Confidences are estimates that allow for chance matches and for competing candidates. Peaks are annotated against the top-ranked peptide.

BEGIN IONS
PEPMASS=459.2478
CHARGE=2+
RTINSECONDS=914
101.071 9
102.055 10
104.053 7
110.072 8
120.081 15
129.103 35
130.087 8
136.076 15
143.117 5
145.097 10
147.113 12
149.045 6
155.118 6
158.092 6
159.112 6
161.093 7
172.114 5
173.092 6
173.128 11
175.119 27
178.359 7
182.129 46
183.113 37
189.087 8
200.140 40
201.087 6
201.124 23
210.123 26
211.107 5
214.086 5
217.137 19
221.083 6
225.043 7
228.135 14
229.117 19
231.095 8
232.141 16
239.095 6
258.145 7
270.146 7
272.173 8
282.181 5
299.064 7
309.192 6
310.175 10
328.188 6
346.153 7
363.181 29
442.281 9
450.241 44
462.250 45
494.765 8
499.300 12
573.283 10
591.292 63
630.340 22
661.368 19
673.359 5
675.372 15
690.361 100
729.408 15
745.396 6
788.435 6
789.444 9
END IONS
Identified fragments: 690.361 (y6), 591.292 (y5), 462.250 (y4), 450.241 (prec-H2O++), 200.140 (a2), 363.181 (y3), 175.119 (y1), 210.123 (b2-H2O), 201.124 (VE-CO internal), 229.117 (VE internal), 232.141 (y2), 228.135 (b2), 310.175 (b3-NH3), 573.283 (y5-H2O), 102.055 (imm(E)), 101.071 (a1), 104.053 (imm(M)), 346.153 (y3-NH3), 328.188 (VVE internal), 158.092 (y1-NH3), 309.192 (b3-H2O), 211.107 (b2-NH3)
Top hit: QVVEVMGR
Reliability: 0.99
Mods: none | Error: +1.1 ppm | Matched intensity: 53% | Protein match: Methyl-accepting chemotaxis protein (VC_A1034, Q9KKR7) | Position in protein: 565-572

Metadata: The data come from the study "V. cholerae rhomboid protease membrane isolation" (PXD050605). Organism of origin: Vibrio cholerae O1 biovar El Tor str. N16961. Sample details: strain: N16961; material: membrane fraction; fraction: gel band 10. Digest: trypsin. Instrument used: Orbitrap Fusion Lumos.